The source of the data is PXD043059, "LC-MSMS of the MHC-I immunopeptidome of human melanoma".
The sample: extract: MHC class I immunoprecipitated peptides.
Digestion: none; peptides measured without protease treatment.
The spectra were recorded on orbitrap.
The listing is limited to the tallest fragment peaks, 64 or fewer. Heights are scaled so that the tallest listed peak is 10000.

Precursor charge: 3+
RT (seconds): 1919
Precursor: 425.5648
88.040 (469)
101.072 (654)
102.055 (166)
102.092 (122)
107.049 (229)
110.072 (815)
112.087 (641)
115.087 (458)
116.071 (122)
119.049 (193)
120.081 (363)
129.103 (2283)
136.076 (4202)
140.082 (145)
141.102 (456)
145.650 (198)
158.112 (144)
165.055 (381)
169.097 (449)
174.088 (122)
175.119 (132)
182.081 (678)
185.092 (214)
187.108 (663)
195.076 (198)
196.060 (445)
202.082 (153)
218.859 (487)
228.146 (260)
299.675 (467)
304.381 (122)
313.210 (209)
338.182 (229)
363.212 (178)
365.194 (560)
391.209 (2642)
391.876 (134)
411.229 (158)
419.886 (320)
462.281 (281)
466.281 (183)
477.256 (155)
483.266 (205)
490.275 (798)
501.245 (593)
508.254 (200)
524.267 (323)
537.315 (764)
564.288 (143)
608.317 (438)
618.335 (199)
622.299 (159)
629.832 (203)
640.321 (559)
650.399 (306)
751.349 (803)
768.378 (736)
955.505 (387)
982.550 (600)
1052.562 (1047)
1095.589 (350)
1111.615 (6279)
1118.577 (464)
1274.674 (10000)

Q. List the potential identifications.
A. RAYVQRYRY
ID confidence: 99%
Other possibilities: n/a

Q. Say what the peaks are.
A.
101.072: Imm-Q
112.087: Imm-R-NH3
136.076: Imm-Y
182.081: y1+
228.146: b2+
338.182: y2+
363.212: a3+
391.209: b3+
419.886: prec-NH3+++
462.281: a4+
490.275: b4+
501.245: y3+
524.267: y7++
618.335: b5+
640.321: y4-NH3+
768.378: y5-NH3+
1118.577: y8+
1274.674: prec+

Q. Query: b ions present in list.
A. b2, b3, b4 and b5.